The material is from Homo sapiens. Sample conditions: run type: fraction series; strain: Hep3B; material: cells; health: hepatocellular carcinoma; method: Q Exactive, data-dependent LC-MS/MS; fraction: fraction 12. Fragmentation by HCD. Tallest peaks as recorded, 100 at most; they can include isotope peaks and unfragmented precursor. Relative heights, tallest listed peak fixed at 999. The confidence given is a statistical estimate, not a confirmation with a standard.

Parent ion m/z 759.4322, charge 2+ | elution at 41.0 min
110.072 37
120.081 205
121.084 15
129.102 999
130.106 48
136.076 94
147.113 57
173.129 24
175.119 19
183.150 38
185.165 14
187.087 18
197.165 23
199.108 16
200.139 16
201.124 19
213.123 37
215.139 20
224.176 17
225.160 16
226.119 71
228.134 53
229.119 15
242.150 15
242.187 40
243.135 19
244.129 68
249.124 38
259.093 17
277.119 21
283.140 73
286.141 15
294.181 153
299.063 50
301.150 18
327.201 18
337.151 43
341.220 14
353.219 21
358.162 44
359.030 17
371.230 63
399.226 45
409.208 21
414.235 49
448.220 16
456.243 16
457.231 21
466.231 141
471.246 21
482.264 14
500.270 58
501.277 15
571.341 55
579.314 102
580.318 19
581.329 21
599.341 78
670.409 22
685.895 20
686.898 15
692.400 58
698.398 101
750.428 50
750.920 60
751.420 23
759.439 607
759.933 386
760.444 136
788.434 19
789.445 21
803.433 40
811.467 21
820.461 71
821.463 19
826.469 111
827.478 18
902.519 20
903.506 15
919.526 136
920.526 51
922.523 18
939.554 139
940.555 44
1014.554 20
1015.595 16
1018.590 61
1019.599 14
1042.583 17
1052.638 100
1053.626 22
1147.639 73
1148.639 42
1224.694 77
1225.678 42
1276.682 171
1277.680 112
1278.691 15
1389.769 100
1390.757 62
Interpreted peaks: y2 (294.181) | y3 (409.208) | y4 (466.231) | y5 (579.314) | y6 (692.400) | y7 (820.461) | y8 (919.526) | y9 (1018.590) | y10 (1147.639) | y11 (1276.682) | y12 (1389.769) | b2 (242.187) | b3 (371.230) | b4 (500.270) | b5 (599.341) | b7 (826.469) | b8 (939.554) | b9 (1052.638) | b11 (1224.694) | y4-H2O (448.220) | y7-NH3 (803.433) | b2-H2O (224.176) | b2-NH3 (225.160) | b3-H2O (353.219) | b4-H2O (482.264) | b5-H2O (581.329) | b8-NH3 (922.523) | p-H2O++ (750.428) | p-NH3++ (750.920) | p++ (759.439) | int. VQ-CO (200.139) | int. EV-CO (201.124) | int. LE-CO (215.139) | int. VQ (228.134) | int. EV (229.119) | int. QI (242.150) | int. LE (243.135) | int. DK (244.129) | int. EE (259.093) | int. LGD (286.141) | int. GDK (301.150) | int. VVQ (327.201) | int. VQI (341.220) | int. EEV (358.162) | int. ILGD (399.226) | int. LGDK (414.235) | int. EVVQ (456.243) | int. EEVV (457.231) | int. LEEV (471.246) | imm F (120.081) | imm F iso1 (121.084) | b4 iso1 (501.277) | y5 iso1 (580.318) | p-NH3++ iso1 (751.420) | y7 iso1 (821.463) | b7 iso1 (827.478) | y8 iso1 (920.526) | b8 iso1 (940.555) | y9 iso1 (1019.599) | y10 iso1 (1148.639) | y11 iso1 (1277.680) | y11 iso2 (1278.691)
ID: KLEEVVQILGDKF
ID confidence: near certain, 99%
Modified residues: none | Elemental formula: C70H116N16O21 | Theoretical neutral mass: 1516.8501 Da | Matched intensity: 58% | Taxon: Homo sapiens | Precursor neutral mass: 1516.850 Da | Order not shown by the fragments: K12-F13